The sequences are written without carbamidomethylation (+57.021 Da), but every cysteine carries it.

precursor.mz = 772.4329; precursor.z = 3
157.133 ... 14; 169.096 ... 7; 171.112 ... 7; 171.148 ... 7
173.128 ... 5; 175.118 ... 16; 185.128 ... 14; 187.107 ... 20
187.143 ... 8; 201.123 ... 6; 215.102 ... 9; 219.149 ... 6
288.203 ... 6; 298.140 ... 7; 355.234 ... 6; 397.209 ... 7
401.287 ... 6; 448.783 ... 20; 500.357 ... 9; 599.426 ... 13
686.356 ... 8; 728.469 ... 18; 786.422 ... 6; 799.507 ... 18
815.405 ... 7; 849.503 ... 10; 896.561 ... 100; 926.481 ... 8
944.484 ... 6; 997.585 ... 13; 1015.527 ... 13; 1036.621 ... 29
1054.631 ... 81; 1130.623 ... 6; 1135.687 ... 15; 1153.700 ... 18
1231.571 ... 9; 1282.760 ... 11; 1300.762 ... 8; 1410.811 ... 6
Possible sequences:
1. ALIGMTAGATGAFVGTPAEVVLIR: 0.99
Elemental formula: C104H175N27O30S; Calculated mass: 2314.2719 Da; Precursor error: +2.2 ppm; Intensity explained: 81%; Cleavages seen: 15 of 23; Taxon: Zalophus californianus
Peaks accounted for:
896.561	y(8)
1054.631	y(10)
1036.621	y(10)-H2O
448.783	y(8)^2+
799.507	y(7)
1153.700	y(11)
728.469	y(6)
175.118	y(1)
1135.687	y(11)-H2O
157.133	a(2)
185.128	b(2)
599.426	y(5)
1015.527	b(12)
1282.760	y(12)-H2O
500.357	y(4)
926.481	b(11)-H2O
1300.762	y(12)
171.112	int. IG
169.096	int. PA
298.140	int. PAE
397.209	int. PAEV
401.287	y(3)
944.484	b(11)
786.422	b(9)
355.234	b(4)
1410.811	y(14)-H2O
288.203	y(2)

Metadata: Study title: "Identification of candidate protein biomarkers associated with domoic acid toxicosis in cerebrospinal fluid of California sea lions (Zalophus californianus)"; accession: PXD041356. The sample is from Zalophus californianus. Experimental condition: material: cerebrospinal fluid; setting: stranded animals in rehabilitation, collected post-mortem. The enzyme used for digestion was trypsin. Measurements were performed with Orbitrap Fusion Lumos as the instrument.